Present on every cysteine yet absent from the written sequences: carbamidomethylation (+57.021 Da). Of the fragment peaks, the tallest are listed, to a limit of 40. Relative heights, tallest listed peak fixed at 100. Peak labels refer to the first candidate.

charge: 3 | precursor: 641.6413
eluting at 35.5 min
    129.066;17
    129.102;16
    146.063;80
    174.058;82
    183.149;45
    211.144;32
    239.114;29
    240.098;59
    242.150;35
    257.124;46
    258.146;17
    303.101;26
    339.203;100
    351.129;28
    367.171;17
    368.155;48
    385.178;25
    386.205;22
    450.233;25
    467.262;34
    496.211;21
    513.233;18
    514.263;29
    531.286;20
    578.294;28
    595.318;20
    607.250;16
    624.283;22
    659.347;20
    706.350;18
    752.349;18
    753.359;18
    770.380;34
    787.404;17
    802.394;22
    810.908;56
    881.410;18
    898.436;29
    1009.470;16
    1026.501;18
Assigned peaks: 531.286 = y4, 659.347 = y5, 787.404 = y6, 240.098 = b2, 368.155 = b3, 496.211 = b4, 624.283 = b5, 129.102 = y1-H2O, 258.146 = y2-NH3, 386.205 = y3-NH3, 514.263 = y4-NH3, 770.380 = y6-NH3, 898.436 = y7-NH3, 1026.501 = y8-NH3, 351.129 = b3-NH3, 607.250 = b5-NH3
Candidate: [Gln->pyro-Glu]-QQQQQQQQQQQQQQK, 99%
PTMs: cyclisation to pyroglutamate on the N-terminus
Elemental formula: C76H123N29O30
Monoisotopic mass: 1921.8991 Da
Precursor error: +1.6 ppm
Explained intensity: 34%
Protein's organism: Homo sapiens
Observed mass: 1921.902 Da
Order taken from the database: Q1-Q2, Q12-K15

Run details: Organism(s): Homo sapiens. The technique used to fragment the peptides was HCD.